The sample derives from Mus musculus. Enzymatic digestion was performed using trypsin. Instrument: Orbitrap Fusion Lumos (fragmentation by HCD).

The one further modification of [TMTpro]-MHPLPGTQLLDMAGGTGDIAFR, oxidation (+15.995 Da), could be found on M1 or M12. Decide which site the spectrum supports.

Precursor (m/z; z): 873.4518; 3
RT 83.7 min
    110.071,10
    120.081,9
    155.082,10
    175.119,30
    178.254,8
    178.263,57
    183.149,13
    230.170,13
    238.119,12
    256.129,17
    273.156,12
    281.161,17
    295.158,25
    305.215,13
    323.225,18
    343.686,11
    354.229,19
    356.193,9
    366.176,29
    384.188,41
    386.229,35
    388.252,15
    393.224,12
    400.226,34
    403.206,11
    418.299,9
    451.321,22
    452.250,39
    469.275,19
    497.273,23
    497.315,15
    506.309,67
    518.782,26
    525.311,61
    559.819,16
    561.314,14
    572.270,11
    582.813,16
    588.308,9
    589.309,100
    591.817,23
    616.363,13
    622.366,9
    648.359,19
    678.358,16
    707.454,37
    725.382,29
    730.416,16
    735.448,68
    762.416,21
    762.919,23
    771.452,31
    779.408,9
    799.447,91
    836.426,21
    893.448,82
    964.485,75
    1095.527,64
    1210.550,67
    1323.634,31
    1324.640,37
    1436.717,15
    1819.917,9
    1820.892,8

The site is M1: [TMTpro]-M[Oxidation]HPLPGTQLLDMAGGTGDIAFR. Take b2 at 589.309, b4 at 799.447 and y12 at 1210.550: this evidence fits M1 and not M12.

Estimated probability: 99%
Assigned peaks: [(175.119, "y1"), (393.224, "y3"), (506.309, "y4"), (678.358, "y6"), (779.408, "y7"), (836.426, "y8"), (893.448, "y9"), (964.485, "y10"), (1095.527, "y11"), (1210.550, "y12"), (1323.634, "y13"), (1436.717, "y14"), (1819.917, "y18"), (452.250, "b1"), (589.309, "b2"), (295.158, "b2^2"), (343.686, "b3^2"), (799.447, "b4"), (400.226, "b4^2"), (591.817, "b8^2"), (648.359, "b9^2"), (762.416, "b11^2"), (525.311, "b2-CH4SO"), (622.366, "b3-CH4SO"), (735.448, "b4-CH4SO"), (518.782, "b7-H2O^2"), (582.813, "b8-H2O^2"), (561.314, "a2"), (771.452, "a4"), (155.082, "internal-PG"), (238.119, "internal-PGT-H2O"), (256.129, "internal-PGT"), (384.188, "internal-PGTQ"), (497.273, "internal-PGTQL"), (110.071, "immonium H"), (120.081, "immonium F"), (305.215, "cleaved tag"), (762.919, "b11^2 isotope"), (1324.640, "y13 isotope")]